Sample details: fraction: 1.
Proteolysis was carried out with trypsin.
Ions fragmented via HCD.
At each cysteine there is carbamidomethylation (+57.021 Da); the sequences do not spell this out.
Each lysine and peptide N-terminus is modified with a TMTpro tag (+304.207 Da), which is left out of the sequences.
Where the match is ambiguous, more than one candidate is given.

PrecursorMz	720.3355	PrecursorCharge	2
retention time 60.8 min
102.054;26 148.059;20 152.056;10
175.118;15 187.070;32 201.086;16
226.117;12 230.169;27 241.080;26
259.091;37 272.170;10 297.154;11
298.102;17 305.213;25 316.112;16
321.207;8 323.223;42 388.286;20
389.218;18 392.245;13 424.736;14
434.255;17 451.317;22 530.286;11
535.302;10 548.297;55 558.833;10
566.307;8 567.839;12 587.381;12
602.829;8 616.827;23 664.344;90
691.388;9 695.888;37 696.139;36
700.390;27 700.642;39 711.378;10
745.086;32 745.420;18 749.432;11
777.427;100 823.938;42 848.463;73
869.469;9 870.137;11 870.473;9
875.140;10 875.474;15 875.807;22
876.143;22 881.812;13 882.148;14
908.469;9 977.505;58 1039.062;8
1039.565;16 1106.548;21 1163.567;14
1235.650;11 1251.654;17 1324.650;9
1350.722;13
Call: ETELAEEGEE
Estimated confidence: confident
Modifications: only the fixed ones; Theoretical neutral mass: 1438.6636 Da; Precursor mass error: -5.0 ppm; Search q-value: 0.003; Observed mass: 1438.656 Da; Stretches of unproven order: none
What each peak is:
777.427  b4
664.344  b3
848.463  b5
977.505  b6
259.091  y2-H2O
102.054  imm. E
305.213  tag ion
1106.548  b7
148.059  y1
434.255  b1
316.112  y3-H2O
1163.567  b8
749.432  a4
535.302  b2